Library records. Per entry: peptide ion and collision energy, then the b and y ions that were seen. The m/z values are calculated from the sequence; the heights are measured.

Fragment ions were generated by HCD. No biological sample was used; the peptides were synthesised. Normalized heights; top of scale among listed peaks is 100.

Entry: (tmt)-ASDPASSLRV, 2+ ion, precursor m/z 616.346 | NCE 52
274.187 5 y2
301.207 23 b1
387.271 3 y3
388.239 16 b2
474.303 1 y4
503.266 100 b3
561.336 1 y5
600.319 8 b4
632.373 2 y6
671.356 8 b5
729.425 23 y7
758.388 3 b6
845.420 2 b7

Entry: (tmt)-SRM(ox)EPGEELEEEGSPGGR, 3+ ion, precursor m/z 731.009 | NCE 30
175.119 20 y1
193.611 8 y4^2
232.140 3 y2
237.127 2 y5^2
237.155 15 b2^2
289.162 6 y3
310.673 4 b3^2
317.202 3 b1
375.194 44 b4^2
386.215 61 y4
452.231 4 b6^2
473.247 16 y5
473.303 2 b2
516.753 19 b7^2
530.268 100 y6
581.274 46 b8^2
637.816 20 b9^2
659.311 68 y7
702.337 30 b10^2
721.823 8 y14^2
749.381 5 b4
766.859 25 b11^2
788.353 89 y8
831.380 23 b12^2
859.891 14 b13^2
903.407 20 b14^2
917.396 76 y9
980.444 4 b16^2
1008.955 6 b17^2
1030.480 45 y10
1032.498 7 b7
1159.523 27 y11
1161.541 10 b8
1288.565 5 y12
1345.587 8 y13
1442.639 53 y14
1571.682 6 y15

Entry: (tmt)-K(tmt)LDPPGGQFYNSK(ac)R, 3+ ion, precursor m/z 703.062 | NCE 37
175.119 5 y1
294.218 5 b1^2
350.760 3 b2^2
408.273 100 b3^2
432.257 1 y3
456.800 2 b4^2
546.299 2 y4
587.428 2 b1
598.296 2 y10^2
626.377 2 b8^2
646.823 3 y11^2
709.363 2 y5
815.539 7 b3
856.431 2 y6
1098.533 3 y9
1195.585 3 y10
1292.638 17 y11

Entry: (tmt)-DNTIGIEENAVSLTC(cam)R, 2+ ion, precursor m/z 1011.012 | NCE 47
175.119 50 y1
335.150 18 y2
345.197 100 b1
436.197 10 y3
459.240 71 b2
549.281 8 y4
560.288 67 b3
636.313 8 y5
673.372 24 b4
730.393 64 b5
735.382 3 y6
806.419 4 y7
843.477 17 b6
920.462 4 y8
972.520 10 b7
1049.504 4 y9
1101.562 4 b8
1178.547 2 y10
1215.605 3 b9
1348.653 3 y12

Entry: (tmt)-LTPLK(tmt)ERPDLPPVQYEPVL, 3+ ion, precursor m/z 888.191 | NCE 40
132.102 2 y1
231.170 19 y2
328.223 23 y3
343.254 29 b1
444.302 23 b2
506.352 3 b5^2
570.873 3 b6^2
648.924 6 b7^2
654.439 3 b4
697.450 3 b8^2
754.964 100 b9^2
811.506 19 b10^2
860.032 14 b11^2
908.558 10 b12^2
958.093 22 b13^2
1011.697 2 b5
1022.122 21 b14^2
1103.654 4 b15^2
1140.739 2 b6
1168.175 2 b16^2
1508.920 5 b9